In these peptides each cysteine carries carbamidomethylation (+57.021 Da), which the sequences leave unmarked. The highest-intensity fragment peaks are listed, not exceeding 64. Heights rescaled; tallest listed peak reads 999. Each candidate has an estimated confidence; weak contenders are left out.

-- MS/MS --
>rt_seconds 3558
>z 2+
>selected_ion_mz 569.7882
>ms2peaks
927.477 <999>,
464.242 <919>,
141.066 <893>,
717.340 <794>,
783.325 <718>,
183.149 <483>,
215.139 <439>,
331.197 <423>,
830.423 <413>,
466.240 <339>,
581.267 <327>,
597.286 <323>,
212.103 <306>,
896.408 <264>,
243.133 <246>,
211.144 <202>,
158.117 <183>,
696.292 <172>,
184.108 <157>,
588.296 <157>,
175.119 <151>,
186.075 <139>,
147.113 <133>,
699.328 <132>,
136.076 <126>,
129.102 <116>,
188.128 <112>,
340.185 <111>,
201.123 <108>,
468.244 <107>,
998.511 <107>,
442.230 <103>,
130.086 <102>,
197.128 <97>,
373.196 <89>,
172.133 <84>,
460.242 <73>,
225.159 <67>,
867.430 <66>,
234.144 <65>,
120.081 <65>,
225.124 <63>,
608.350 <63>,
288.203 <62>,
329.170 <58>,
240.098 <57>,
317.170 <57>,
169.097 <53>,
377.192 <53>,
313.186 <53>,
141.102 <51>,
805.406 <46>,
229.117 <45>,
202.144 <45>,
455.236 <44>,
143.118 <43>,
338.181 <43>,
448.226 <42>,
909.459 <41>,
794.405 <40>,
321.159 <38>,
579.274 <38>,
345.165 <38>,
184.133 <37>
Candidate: [Carbamyl]-PAPIEQEPSK - 99%
Modified residues: carbamylation on the N-terminus
Molecular formula: C49H79N13O18
Calculated monoisotopic mass: 1137.5666 Da
Bond coverage: 9 of 9
Protein: Serine--tRNA ligase, cytoplasmic (SARS1, P49591)
Residues: 473-482
Observed mass: 1137.562 Da
Order not fixed by the main ion series: none
Annotated peaks:
- 129.102: y1-H2O
- 130.086: y1-NH3
- 141.066: b1
- 141.102: int AP-CO
- 147.113: y1
- 169.097: int AP
- 183.149: int PI-CO
- 184.108: a2
- 211.144: int PI
- 212.103: b2
- 215.139: int IE-CO
- 225.124: int IE-H2O
- 234.144: y2
- 243.133: int IE
- 313.186: y3-H2O
- 331.197: y3
- 340.185: int PIE
- 442.230: y4-H2O
- 455.236: y8-H2O^2
- 460.242: y4
- 464.242: y8^2
- 468.244: int PIEQ
- 588.296: y5
- 597.286: int PIEQE
- 699.328: y6-H2O
- 717.340: y6
- 830.423: y7
- 909.459: y8-H2O
- 927.477: y8
- 998.511: y9

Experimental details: The sample analysed here came from Homo sapiens. Peptides were produced with trypsin as the protease. Note that fragmentation was by HCD.